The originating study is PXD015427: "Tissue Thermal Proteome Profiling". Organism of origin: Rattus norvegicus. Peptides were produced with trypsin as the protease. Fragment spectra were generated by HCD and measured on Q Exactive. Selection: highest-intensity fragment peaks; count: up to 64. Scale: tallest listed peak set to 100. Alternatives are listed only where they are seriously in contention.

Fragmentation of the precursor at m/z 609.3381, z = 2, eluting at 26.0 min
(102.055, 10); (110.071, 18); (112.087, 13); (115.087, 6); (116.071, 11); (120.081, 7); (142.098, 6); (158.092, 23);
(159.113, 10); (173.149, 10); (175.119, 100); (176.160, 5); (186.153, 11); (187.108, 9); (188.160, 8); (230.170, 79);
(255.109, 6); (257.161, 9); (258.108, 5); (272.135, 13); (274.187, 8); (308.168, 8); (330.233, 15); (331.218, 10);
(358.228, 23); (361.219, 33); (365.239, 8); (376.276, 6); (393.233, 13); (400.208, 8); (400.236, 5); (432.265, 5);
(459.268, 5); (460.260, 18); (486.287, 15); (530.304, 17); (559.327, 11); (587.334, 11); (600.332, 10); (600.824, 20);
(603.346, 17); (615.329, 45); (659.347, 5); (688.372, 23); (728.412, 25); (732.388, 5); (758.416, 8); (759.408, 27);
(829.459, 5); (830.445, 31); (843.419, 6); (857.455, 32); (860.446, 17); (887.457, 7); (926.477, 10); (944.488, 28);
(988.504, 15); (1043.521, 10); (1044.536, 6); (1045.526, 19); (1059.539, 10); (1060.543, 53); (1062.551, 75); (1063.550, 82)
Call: [+229.1629]-QQELESVR
Estimated confidence: 0.99
Other possibilities: none
Chemical formula: C48[13C]4H89N14[15N]O18 | Calculated monoisotopic mass: 1216.6615 Da | Error: +0.2 ppm | Share of listed intensity explained: 48% | Bonds covered: 7 of 7 | Species: Rattus norvegicus | Neutral mass: 1216.662 Da | Order not fixed by the main ion series: none
Fragment annotation: y1+ (175.119), y2+ (274.187), y3+ (361.219), y5+ (603.346), y6+ (732.388), y7+ (860.446), b1+ (358.228), b2+ (486.287), b3+ (615.329), b4+ (728.412), b5+ (857.455), b6+ (944.488), y1-NH3+ (158.092), y2-NH3+ (257.161), y7-NH3+ (843.419), b6-H2O+ (926.477), a1+ (330.233), a3+ (587.334), a5+ (829.459), precursor-H2O++ (600.332), precursor-NH3++ (600.824), imm(E) (102.055), imm(R-NH3) (112.087), cleaved tag (230.170)